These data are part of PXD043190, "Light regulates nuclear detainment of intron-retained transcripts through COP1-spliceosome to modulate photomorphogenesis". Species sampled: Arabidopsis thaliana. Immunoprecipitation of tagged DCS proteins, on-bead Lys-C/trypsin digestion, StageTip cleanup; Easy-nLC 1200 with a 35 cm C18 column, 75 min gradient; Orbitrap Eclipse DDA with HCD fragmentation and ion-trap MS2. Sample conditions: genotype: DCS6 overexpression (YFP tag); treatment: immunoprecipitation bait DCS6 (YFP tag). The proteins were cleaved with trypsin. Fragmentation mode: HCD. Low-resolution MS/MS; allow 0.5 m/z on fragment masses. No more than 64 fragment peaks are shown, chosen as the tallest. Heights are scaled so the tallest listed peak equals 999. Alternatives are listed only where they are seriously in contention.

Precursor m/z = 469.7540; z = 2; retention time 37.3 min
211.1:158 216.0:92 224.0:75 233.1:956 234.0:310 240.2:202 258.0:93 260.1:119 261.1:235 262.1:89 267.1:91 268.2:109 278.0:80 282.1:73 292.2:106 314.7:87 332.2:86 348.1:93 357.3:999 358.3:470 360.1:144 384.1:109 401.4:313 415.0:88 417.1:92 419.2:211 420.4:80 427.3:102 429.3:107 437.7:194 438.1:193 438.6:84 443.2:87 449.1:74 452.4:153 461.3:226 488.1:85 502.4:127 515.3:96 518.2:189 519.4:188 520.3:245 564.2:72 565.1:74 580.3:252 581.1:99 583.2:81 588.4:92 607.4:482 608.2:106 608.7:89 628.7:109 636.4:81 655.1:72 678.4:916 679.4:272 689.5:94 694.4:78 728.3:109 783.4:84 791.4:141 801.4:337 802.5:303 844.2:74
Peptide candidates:
1. M(+15.99)LASYPIK, probability 99%
Molecular formula: C43H71N9O12S
Theoretical neutral mass: 937.4943 Da
Precursor mass error: -0.9 ppm
Bond coverage: 6 of 7
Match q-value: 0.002
Neutral mass: 937.493 Da
Cleavage: one end was not made by the enzyme
Peak identities: 233.1 [a2], 260.1 [y2], 261.1 [b2], 332.2 [b3], 357.3 [y3], 419.2 [b4], 420.4 [b4 isotope], 520.3 [y4], 564.2 [b5-H2O], 607.4 [y5], 608.2 [y5 isotope], 678.4 [y6], 791.4 [y7]